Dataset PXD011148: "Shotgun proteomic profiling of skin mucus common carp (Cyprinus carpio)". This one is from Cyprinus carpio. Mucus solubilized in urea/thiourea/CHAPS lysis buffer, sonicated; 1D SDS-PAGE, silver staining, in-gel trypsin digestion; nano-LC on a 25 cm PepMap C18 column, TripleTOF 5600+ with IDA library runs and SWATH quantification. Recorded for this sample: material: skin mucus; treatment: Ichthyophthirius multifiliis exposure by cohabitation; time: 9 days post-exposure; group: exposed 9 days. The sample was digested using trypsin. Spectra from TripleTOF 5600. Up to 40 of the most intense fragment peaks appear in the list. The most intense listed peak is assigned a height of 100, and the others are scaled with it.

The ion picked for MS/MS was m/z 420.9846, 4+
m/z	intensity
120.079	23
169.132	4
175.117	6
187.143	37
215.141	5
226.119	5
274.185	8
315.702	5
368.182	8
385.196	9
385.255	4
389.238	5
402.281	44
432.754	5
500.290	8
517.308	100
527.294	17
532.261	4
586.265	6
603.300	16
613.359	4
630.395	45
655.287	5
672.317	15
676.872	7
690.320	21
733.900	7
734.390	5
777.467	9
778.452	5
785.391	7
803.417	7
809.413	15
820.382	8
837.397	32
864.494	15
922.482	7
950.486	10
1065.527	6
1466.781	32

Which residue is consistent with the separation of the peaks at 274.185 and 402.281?
Observed difference: 128.096. Matching residue: lysine (K). Residue mass: 128.095.

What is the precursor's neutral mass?
Computed: 1679.909 Da. Method: (m/z − 1.00728) × 4.

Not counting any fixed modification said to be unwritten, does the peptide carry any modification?
Nope.

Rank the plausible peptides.
TLNNRFASFIDKVR
How sure: almost certain

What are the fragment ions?
y1 at 175.117, y2 at 274.185, y3 at 402.281, y4 at 517.308, y5 at 630.395, y5++ at 315.702, y6 at 777.467, y6++ at 389.238, y7 at 864.494, y7++ at 432.754, y11++ at 676.872, y12 at 1466.781, y12++ at 733.900, y13+++ at 527.294, b2 at 215.141, y3-NH3 at 385.255, y4-NH3 at 500.290, y5-NH3 at 613.359, a2 at 187.143, int(NNR) at 385.196, int(NNRF) at 532.261, immonium F at 120.079

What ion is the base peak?
m/z 517.308 is labelled y4, which refers to the last 4 residues (DKVR), charge 1+.

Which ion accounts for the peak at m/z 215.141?
You are looking at b2 at m/z 215.141, which corresponds to the first 2 residues (TL), charge 1+.

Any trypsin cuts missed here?
Cleavage was missed after R5 and K12, for a total of 2.